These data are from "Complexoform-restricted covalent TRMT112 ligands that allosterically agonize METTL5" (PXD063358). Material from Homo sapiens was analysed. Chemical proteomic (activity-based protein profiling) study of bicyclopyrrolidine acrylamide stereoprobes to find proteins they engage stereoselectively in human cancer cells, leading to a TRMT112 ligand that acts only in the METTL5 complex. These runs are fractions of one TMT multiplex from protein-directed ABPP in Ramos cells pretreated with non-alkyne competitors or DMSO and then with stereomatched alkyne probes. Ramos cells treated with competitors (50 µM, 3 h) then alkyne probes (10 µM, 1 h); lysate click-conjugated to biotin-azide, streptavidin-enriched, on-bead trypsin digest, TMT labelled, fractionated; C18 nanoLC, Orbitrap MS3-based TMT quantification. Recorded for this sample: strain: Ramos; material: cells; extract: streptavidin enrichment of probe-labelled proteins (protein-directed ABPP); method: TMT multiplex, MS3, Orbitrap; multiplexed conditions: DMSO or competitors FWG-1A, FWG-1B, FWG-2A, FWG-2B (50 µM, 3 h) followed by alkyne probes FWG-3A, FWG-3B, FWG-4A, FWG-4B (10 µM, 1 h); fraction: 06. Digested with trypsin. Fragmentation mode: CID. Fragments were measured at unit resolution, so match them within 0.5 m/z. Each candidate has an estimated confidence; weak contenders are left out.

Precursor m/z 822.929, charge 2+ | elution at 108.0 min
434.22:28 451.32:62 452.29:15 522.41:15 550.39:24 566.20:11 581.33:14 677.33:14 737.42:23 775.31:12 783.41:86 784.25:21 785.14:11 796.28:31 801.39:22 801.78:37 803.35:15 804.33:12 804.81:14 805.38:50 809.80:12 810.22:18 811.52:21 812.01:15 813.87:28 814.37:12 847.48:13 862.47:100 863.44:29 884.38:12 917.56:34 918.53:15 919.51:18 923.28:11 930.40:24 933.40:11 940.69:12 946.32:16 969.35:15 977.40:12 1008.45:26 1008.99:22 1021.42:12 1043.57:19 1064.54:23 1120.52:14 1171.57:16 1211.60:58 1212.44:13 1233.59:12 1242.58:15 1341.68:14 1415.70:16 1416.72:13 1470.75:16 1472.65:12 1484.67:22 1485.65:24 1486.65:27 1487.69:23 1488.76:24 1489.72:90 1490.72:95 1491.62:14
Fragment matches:
862.47: y7+
783.41: b4+
1211.60: y10+
863.44: y7+ 13C
813.87: precursor-H2O++
434.22: b1+
930.40: b5+
1064.54: y9+
784.25: b4+ 13C
1043.57: b6+
1171.57: b7+
1470.75: b10+
1242.58: b8+
1341.68: b9+
581.33: b2+
1212.44: y10+ 13C
977.40: y8+
Match: (+304.21)-EFSDFIQAVER
Posterior probability: 0.99
Theoretical neutral mass: 1643.8480 Da | Share of listed intensity explained: 33% | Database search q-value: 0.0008 | From protein: Protein strawberry notch homolog 1 (SBNO1, A3KN83) | Position in protein: 502-512 | Measured neutral mass: 1643.843 Da | Order not fixed by the main ion series: none